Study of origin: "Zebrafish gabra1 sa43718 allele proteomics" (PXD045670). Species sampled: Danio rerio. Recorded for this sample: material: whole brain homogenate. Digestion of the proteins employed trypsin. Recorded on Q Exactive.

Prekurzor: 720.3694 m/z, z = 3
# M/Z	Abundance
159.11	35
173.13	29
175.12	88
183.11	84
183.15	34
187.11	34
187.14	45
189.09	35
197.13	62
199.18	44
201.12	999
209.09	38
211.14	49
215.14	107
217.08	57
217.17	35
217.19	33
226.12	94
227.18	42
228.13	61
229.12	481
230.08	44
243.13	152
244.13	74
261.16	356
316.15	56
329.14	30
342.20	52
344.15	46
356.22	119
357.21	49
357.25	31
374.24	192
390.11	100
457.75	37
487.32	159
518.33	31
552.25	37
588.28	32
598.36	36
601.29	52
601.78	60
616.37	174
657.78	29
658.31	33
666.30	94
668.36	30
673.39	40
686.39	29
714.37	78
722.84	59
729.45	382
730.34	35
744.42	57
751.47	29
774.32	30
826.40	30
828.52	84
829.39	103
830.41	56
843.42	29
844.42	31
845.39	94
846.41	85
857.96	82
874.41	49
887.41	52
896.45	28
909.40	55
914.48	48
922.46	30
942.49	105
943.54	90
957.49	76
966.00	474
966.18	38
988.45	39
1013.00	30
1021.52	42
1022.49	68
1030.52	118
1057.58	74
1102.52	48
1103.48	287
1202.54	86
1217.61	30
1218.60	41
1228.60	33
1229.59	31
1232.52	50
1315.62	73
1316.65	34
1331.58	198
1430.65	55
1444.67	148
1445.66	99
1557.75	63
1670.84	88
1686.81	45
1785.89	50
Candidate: VESELRDIC[Carbamidomethyl]NDVLELLNK, 0.99
Molecular formula: C91H155N25O33S | Share of listed intensity explained: 63% | Protein: 14-3-3 protein theta (ywhaqb, Q803M8) | Taxon: Danio rerio | Residues whose order the peaks leave open: L5-R6, D7-I8, N17-K18
Interpreted peaks:
* 261.16 = y2 +NK
* 374.24 = y3 +L
* 487.32 = y4 +L
* 616.37 = y5 +E
* 729.45 = y6 +L
* 828.52 = y7 +V
* 943.54 = y8 +D
* 1057.58 = y9 +N
* 1217.61 = y10 +C[Carbamidomethyl]
* 857.96 = y14(2+)
* 966.00 = y16(2+) +SE
* 1030.52 = y17(2+) +E
* 229.12 = b2 +VE
* 316.15 = b3 +S
* 714.37 = b6 +ELR
* 942.49 = b8 +DI
* 1102.52 = b9 +C[Carbamidomethyl]
* 1331.58 = b11 +ND
* 666.30 = b11(2+)
* 1430.65 = b12 +V
* 1785.89 = b15 +LEL
* 244.13 = y2-NH3
* 357.21 = y3-NH3
* 598.36 = y5-H2O
* 356.22 = y6-H2O(2+)
* 957.49 = y16-NH3(2+)
* 1021.52 = y17-H2O(2+)
* 657.78 = b11-NH3(2+)
* 201.12 = a2
* 189.09 = int ES-CO
* 199.18 = int LL-CO
* 215.14 = int EL-CO
* 217.08 = int ES
* 227.18 = int LL
* 228.13 = int LN
* 230.08 = int ND
* 243.13 = int EL
* 329.14 = int NDV
* 342.20 = int VLE
* 390.11 = int C[Carbamidomethyl]ND
* 1218.60 = y10 iso1